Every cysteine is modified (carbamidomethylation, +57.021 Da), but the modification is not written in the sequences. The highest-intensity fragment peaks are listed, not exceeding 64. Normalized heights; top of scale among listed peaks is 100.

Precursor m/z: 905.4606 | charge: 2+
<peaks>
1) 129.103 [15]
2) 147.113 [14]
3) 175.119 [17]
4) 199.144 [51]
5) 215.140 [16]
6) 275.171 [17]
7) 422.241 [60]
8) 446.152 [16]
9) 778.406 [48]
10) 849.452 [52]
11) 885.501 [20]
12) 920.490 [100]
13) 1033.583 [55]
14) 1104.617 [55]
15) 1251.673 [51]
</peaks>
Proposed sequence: GGDDTLFALAAGAVQ(+0.98)FGAK [95%]
Calculated mass: 1808.8945 Da | Bonds covered: 10 of 18 | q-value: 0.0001 | Stretches of unproven order: G1-T5, G12-Q15, G17-A18
Fragment matches: 129.10 is y1-H2O, 147.11 is y1, 215.14 is internal TL, 275.17 is y3, 422.24 is y4, 446.15 is b5, 778.41 is y8, 849.45 is y9, 920.49 is y10, 1033.58 is y11, 1104.62 is y12, 1251.67 is y13

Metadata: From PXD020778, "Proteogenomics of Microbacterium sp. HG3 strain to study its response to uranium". The sample material stems from Microbacterium sp. Conditions of this sample: strain: HG3. Proteins were digested with trypsin. For these measurements the instrument was Q Exactive HF.